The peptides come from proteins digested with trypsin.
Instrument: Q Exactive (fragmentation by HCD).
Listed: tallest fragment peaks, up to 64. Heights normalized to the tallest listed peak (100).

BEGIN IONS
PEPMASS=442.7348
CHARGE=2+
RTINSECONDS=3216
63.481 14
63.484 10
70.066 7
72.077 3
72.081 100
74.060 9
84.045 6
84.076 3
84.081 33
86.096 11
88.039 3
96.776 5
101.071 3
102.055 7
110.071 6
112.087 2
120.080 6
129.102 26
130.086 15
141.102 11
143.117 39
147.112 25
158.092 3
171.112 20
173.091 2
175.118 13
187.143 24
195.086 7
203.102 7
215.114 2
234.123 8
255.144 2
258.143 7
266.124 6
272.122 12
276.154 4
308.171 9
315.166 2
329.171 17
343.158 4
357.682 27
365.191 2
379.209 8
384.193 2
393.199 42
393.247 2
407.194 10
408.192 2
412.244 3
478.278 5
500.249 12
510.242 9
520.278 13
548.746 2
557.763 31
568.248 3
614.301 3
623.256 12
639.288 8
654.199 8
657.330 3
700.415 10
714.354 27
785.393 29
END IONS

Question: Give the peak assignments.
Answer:
| m/z | ion |
|---|---|
| 72.081 | immonium V |
| 84.045 | immonium E-18 |
| 84.081 | immonium K-17 |
| 86.096 | immonium L/I |
| 102.055 | immonium E |
| 110.071 | immonium H |
| 129.102 | y1-18 |
| 130.086 | y1-17 |
| 143.117 | a2 |
| 147.112 | y1 |
| 171.112 | b2 |
| 195.086 | int GH |
| 258.143 | y2-18 |
| 266.124 | int AGH |
| 276.154 | y2 |
| 308.171 | int GHL |
| 329.171 | y5(2+) |
| 357.682 | y6(2+) |
| 365.191 | b4 |
| 379.209 | int AGHL |
| 384.193 | y7-18(2+) |
| 393.199 | y7(2+) |
| 407.194 | y3 |
| 478.278 | b5 |
| 520.278 | y4 |
| 657.330 | y5 |
| 714.354 | y6 |
| 785.393 | y7 |

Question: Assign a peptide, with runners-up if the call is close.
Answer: VAGHLMEK
Conf.: confident, 99%

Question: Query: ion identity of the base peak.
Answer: It is immonium V at m/z 72.081: the immonium ion of valine.

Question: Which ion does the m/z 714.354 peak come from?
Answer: The annotation at m/z 714.354 is y6, which stands for the last 6 residues (GHLMEK), charge 1+.

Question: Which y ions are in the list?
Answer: y1, y2, y3, y4, y5, y6 and y7.

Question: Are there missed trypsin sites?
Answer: No missed cleavages.